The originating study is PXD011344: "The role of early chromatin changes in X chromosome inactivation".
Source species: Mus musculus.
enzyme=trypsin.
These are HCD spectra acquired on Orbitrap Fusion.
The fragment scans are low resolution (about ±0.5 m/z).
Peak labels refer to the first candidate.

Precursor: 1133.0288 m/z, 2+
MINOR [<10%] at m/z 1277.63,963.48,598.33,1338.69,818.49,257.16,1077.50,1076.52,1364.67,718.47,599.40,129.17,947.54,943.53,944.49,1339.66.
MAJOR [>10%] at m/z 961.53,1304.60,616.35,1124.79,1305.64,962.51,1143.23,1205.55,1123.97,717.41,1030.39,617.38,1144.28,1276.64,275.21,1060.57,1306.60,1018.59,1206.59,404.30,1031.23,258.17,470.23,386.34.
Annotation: y2+ +QK 275.21, y3+ +E 404.30, y5+ +PD 616.35, y6+ +T 717.41, y8+ +PF 961.53, y9+ +V 1060.57, b8+ 818.49, b9+ +E 947.54, b10+ +E 1076.52, b11+ +E 1205.55, b12+ +V 1304.60, y2-H2O+ 257.16, y2-NH3+ 258.17, y3-H2O+ 386.34, y5-H2O+ 598.33, y8-H2O+ 943.53, a12+ 1276.64, precursor-H2O++ 1123.97, y5+ isotope 617.38, y6+ isotope 718.47, y8+ isotope 962.51, b11+ isotope 1206.59, b12+ isotope 1305.64
Suggested sequence: RSSISGTEEEEVPFTPDEQK
Match probability: 90%
Modifications: none
Molecular formula: C95H149N25O39
Calculated mass: 2264.0445 Da
Error: -0.6 ppm
Matched intensity: 70%
Stretches of unproven order: R1-E8, P13-F14, P16-D17, Q19-K20